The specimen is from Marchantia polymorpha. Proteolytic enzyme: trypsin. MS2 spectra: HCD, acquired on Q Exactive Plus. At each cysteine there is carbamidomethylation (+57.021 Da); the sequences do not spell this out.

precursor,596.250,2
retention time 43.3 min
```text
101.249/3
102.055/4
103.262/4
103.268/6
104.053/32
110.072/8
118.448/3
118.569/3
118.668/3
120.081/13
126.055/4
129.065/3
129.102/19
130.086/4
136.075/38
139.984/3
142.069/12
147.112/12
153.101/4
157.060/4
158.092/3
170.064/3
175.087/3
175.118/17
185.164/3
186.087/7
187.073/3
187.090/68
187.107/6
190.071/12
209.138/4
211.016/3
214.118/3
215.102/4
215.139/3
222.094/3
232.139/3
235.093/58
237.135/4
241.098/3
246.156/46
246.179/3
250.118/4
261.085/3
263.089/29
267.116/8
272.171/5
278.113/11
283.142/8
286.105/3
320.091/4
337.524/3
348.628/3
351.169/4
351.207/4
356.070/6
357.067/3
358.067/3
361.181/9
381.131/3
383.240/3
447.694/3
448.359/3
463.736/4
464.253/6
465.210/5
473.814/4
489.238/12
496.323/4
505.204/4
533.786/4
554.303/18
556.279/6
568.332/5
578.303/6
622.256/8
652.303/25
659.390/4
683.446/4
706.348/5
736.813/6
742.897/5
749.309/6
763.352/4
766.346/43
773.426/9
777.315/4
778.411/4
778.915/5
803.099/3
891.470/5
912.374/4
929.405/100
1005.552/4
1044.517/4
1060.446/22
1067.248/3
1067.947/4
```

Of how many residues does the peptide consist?
A total of 9 residues.

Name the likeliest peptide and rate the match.
1. MMYNYQDAR (confidence 0.99)

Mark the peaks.
y1 175.118
y2 246.156
y3 361.181
y4 489.238
y5 652.303
y6 766.346
y7 929.405
y7²⁺ 465.210
y8 1060.446
b2 263.089
y1-NH3 158.092
y6-NH3 749.309
y7-NH3 912.374
a2 235.093
int YN-CO 250.118
int YN 278.113
imm(M) 104.053
imm(Y) 136.075

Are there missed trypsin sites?
No.

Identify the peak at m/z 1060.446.
The peak at m/z 1060.446 comes from y8, that is, the last 8 residues (MYNYQDAR), charge 1+.

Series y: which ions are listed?
y1, y2, y3, y4, y5, y6, y7 and y8.